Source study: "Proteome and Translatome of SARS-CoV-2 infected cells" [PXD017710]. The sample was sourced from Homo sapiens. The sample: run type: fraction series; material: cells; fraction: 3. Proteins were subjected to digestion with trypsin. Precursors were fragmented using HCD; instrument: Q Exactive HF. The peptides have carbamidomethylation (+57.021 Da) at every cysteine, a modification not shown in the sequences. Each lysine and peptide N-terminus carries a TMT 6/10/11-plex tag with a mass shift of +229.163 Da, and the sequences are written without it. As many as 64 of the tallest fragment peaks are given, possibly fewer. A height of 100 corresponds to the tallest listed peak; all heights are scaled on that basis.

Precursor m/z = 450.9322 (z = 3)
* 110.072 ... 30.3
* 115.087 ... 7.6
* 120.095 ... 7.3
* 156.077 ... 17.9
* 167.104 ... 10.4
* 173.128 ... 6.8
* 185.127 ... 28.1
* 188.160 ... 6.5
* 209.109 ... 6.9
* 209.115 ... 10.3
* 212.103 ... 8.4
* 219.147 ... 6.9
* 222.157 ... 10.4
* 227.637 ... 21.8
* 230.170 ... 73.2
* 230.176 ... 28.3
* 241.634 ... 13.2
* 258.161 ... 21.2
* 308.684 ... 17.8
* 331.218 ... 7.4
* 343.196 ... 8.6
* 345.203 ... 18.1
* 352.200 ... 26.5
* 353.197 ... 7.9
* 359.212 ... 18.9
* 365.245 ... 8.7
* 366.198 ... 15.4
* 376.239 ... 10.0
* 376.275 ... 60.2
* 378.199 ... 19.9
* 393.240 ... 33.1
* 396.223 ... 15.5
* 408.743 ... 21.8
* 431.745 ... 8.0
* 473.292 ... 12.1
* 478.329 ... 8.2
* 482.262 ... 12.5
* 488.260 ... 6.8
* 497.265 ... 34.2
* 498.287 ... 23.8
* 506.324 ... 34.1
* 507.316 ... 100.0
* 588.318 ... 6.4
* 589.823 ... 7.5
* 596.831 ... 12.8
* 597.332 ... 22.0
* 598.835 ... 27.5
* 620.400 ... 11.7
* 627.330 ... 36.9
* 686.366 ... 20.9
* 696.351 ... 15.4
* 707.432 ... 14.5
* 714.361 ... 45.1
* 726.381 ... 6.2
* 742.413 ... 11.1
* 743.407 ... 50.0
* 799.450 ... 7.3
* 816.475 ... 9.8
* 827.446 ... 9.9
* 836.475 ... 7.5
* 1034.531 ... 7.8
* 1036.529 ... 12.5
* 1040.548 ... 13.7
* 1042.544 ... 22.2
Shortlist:
#1 ERESIMK, probability 99%
Calculated mass: 1349.7743 Da | Precursor error: +0.4 ppm | Backbone bonds with an ion: 6 of 6 | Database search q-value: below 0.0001 | From protein: Eukaryotic initiation factor 4A-III (EIF4A3, P38919) | Position in protein: 315-321 | Neutral mass: 1349.775 Da | Residues whose order the peaks leave open: none
Fragment assignments:
ion	m/z
cleaved tag	230.170
b(2)++	258.161
a(1)+	331.218
b(1)+	359.212
b(4)++	366.198
y(1)+	376.275
b(6)++	488.260
b(2)-NH3+	498.287
y(2)+	507.316
y(3)+	620.400
b(3)-NH3+	627.330
y(4)+	707.432
b(4)-NH3+	714.361
b(5)-NH3+	827.446
y(5)+	836.475